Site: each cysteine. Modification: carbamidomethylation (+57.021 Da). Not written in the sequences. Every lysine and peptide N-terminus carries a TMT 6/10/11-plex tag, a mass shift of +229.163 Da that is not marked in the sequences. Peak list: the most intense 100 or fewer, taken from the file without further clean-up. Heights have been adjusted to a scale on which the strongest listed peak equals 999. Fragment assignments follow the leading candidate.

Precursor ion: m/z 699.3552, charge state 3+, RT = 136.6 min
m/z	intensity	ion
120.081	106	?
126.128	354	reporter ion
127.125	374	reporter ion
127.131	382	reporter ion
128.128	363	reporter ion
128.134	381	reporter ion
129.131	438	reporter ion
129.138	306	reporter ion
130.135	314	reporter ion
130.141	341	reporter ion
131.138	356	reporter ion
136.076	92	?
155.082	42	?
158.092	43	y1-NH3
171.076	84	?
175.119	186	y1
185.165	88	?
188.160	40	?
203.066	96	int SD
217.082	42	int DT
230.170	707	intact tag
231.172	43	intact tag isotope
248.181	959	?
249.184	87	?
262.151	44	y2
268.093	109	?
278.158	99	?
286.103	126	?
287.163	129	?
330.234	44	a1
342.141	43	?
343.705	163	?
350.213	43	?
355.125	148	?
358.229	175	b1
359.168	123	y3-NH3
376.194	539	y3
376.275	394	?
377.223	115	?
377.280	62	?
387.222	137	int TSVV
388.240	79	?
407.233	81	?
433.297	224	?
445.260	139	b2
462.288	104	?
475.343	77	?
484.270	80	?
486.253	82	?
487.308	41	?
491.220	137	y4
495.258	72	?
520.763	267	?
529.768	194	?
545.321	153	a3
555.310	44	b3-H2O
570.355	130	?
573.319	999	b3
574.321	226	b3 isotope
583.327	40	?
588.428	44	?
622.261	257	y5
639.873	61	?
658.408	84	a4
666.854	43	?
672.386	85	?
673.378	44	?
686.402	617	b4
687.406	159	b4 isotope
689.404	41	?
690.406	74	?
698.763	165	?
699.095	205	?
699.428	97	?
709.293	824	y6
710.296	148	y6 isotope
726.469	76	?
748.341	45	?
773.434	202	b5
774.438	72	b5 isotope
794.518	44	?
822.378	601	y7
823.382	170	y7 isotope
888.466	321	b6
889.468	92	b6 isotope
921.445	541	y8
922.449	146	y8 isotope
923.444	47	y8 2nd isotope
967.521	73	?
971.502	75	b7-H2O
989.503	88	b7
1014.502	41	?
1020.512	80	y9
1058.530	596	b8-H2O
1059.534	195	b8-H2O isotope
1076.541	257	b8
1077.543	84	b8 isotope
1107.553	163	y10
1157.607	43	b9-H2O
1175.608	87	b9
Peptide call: QSQISDTSVVLSMDNSR (high)
Mods: only the fixed ones
Elemental formula: C82[13C]4H147N24[15N]O33S
Calculated mass: 2095.0418 Da
Precursor mass error: +0.9 ppm
Share of listed intensity explained: 71%
Bond coverage: 16 of 16
Specificity: one end was not made by the enzyme
Residues whose order the peaks leave open: none

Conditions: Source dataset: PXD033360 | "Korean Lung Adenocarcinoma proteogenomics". The origin of the sample is Homo sapiens. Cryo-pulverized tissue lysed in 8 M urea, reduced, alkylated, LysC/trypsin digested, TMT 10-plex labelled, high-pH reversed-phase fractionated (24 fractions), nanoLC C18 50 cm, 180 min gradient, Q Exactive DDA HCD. The sample: material: lung tissue; clinical group: never-smoker lung adenocarcinoma without EGFR or ALK alteration; extract: tryptic peptides, high-pH reversed-phase fraction, global proteome; fraction: 4. Digested with trypsin. Precursors were fragmented using HCD; instrument: Q Exactive.